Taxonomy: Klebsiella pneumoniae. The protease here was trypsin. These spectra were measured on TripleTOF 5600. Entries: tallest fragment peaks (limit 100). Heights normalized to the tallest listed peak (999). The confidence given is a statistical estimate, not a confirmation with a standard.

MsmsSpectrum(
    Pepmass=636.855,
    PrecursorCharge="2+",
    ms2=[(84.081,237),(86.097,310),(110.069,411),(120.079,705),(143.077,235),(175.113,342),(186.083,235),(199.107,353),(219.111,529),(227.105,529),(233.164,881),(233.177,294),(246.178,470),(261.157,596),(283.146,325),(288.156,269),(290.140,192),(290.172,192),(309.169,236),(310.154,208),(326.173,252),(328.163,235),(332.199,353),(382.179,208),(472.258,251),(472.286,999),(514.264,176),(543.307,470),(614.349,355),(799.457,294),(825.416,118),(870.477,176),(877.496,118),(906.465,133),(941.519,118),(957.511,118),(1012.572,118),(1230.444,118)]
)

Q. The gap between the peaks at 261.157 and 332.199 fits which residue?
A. They sit 71.042 apart, and that matches alanine (A) (residue mass 71.037).

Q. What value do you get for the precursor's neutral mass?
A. Using (m/z − 1.00728) × 2, the mass is 1271.695 Da.

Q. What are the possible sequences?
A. LFAAAGQAAPEVK
Confidence: almost certain
Competing matches: -

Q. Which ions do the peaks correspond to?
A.
| m/z | ion |
|---|---|
| 246.178 | y2 |
| 543.307 | y5 |
| 614.349 | y6 |
| 870.477 | y9 |
| 941.519 | y10 |
| 261.157 | b2 |
| 332.199 | b3 |
| 233.164 | a2 |
| 328.163 | internal AAGQ |
| 84.081 | immonium K-NH3 |
| 86.097 | immonium L/I |
| 120.079 | immonium F |